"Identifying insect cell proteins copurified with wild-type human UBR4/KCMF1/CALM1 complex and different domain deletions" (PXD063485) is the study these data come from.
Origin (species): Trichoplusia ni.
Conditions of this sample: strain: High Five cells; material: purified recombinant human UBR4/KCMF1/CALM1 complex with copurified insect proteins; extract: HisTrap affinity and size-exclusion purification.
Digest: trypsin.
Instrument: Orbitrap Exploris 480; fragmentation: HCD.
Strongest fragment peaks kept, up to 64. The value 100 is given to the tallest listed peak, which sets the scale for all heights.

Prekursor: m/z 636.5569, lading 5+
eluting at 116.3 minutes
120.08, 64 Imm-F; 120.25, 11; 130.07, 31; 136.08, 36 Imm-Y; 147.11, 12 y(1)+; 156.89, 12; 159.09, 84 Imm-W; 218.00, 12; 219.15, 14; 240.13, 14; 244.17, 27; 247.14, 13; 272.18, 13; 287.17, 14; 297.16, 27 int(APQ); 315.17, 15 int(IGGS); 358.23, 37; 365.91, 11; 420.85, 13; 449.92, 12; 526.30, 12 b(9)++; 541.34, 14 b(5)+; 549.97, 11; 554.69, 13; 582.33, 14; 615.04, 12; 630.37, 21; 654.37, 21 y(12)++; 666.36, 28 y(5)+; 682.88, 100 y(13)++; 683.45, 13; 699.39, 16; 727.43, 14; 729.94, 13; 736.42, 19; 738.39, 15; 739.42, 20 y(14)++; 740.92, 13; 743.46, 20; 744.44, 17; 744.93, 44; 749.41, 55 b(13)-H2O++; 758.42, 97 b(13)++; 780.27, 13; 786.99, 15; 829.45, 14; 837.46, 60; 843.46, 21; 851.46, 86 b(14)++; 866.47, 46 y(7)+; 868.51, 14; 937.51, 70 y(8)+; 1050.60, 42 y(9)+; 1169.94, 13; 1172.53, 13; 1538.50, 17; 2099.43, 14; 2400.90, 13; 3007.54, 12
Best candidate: IRISAPQERLYSTWIGGSILASLDTFRK
Confidence: strong, 90%
PTMs: none
Elemental formula: C144H232N40O41
Precursor error: +5.7 ppm
Backbone bonds with an ion: 11 of 27
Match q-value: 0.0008
From protein: Beta-centractin (LOC113492327, A0A7E5VBD2)
Position in protein: 328-355
Species: Trichoplusia ni
Measured neutral mass: 3177.748 Da
Residues the ladder does not order: I1-A5, P6-R9, L10-T13, G17-I19, S22-L23, D24-R27